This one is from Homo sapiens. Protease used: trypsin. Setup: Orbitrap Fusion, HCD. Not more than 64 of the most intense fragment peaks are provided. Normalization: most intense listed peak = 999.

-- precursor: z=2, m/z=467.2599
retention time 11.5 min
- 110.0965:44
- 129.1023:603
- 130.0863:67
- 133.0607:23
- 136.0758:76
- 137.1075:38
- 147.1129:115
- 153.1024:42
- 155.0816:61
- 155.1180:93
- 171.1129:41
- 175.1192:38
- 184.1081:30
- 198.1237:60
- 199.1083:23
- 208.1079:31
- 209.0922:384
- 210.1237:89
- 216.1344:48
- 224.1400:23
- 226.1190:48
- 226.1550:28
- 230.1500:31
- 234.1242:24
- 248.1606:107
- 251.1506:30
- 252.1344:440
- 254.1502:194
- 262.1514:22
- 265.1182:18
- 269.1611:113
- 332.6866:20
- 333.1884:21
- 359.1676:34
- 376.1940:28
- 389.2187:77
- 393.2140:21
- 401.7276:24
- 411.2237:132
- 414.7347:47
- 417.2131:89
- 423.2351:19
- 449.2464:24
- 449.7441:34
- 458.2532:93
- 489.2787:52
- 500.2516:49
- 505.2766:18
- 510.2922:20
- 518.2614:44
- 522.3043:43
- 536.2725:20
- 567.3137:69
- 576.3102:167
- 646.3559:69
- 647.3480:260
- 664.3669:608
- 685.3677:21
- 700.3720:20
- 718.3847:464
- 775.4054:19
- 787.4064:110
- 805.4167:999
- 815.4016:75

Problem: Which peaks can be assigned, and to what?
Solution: 175.1192 [y1], 262.1514 [y2], 376.1940 [y3], 489.2787 [y4], 576.3102 [y5], 647.3480 [y6], 718.3847 [y7], 805.4167 [y8], 216.1344 [b2], 359.1676 [y3-NH3], 700.3720 [y7-H2O], 787.4064 [y8-H2O], 198.1237 [b2-H2O], 199.1083 [b2-NH3], 269.1611 [b3-H2O], 458.2532 [precursor-H2O^2+]

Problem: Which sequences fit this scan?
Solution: KSAASLNSR 0.99

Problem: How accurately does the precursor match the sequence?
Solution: Error in ppm: +1.4 (calculated m/z 467.2592).

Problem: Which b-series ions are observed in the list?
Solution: b2.